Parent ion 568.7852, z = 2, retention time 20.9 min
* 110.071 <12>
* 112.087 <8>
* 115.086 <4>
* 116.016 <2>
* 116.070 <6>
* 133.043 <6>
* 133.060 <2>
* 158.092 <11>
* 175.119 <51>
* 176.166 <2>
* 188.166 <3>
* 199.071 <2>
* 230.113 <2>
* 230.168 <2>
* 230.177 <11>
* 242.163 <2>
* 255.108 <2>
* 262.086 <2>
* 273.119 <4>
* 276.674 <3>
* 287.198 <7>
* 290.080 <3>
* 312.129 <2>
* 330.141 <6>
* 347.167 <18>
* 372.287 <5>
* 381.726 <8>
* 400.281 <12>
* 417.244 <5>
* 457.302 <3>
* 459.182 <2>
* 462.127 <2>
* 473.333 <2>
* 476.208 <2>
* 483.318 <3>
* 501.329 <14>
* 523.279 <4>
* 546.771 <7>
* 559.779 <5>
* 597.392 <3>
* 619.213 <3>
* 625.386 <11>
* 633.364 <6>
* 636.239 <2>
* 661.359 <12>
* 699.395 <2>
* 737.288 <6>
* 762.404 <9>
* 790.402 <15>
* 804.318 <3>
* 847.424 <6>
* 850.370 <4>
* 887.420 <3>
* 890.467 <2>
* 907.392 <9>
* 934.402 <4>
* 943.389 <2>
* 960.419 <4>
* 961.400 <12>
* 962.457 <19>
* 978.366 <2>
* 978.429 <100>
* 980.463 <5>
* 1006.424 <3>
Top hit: (tmt)-GLTC(cam)EGDR [0.90]
Modifications: a TMT 6/10/11-plex tag on the N-terminus and carbamidomethylation on C4
Chemical formula: C42[13C]4H78N13[15N]O17S
Monoisotopic mass: 1135.5495 Da
Precursor error: +5.6 ppm
Intensity explained: 49%
Protein match: Colipase (Clps, Q9CQC2)
Protein's organism: Mus musculus
Observed mass: 1135.556 Da
Annotated peaks:
* 112.087 = immonium R-NH3
* 133.043 = immonium C(cam)
* 158.092 = y(1)-NH3
* 175.119 = y(1)
* 262.086 = TC(cam) internal
* 273.119 = y(2)-NH3
* 290.080 = C(cam)E internal
* 330.141 = y(3)-NH3
* 347.167 = y(3)
* 372.287 = a(2)
* 400.281 = b(2)
* 459.182 = y(4)-NH3
* 462.127 = C(cam)EGD internal
* 473.333 = a(3)
* 476.208 = y(4)
* 483.318 = b(3)-H2O
* 501.329 = b(3)
* 559.779 = precursor-H2O(2+)
* 619.213 = y(5)-NH3
* 633.364 = a(4)
* 636.239 = y(5)
* 661.359 = b(4)
* 737.288 = y(6)
* 762.404 = a(5)
* 790.402 = b(5)
* 847.424 = b(6)
* 850.370 = y(7)
* 962.457 = b(7)

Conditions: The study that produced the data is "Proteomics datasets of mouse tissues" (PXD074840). The sample was prepared from Mus musculus. Experimental condition: strain: C57BL/6N; sex: male and female mixed in TMT set. Cleavage enzyme: trypsin. These are HCD spectra acquired on Orbitrap Exploris 240.